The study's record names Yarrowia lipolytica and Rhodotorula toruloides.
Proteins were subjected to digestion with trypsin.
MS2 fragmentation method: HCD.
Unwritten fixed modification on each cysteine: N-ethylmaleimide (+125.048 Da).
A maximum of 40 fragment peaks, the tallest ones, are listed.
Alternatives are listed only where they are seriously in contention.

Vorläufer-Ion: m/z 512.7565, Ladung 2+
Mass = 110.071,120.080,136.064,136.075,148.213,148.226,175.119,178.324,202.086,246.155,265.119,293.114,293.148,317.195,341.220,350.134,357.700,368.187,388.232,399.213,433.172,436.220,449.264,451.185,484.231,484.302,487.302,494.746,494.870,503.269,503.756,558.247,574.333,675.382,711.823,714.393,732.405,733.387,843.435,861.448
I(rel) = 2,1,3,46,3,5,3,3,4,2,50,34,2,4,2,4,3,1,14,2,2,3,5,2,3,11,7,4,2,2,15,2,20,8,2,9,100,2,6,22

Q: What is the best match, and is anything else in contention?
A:
- YEGTSVAAAR (99%)

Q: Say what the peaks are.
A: y1 (175.119), y2 (246.155), y3 (317.195), y4 (388.232), y5 (487.302), y6 (574.333), y7 (675.382), y8 (732.405), y9 (861.448), b2 (293.114), b3 (350.134), b4 (451.185), y8-H2O (714.393), y8-H2O 2+ (357.700), y9-H2O (843.435), b4-H2O (433.172), a2 (265.119), parent-H2O 2+ (503.756), imm. Y (136.075)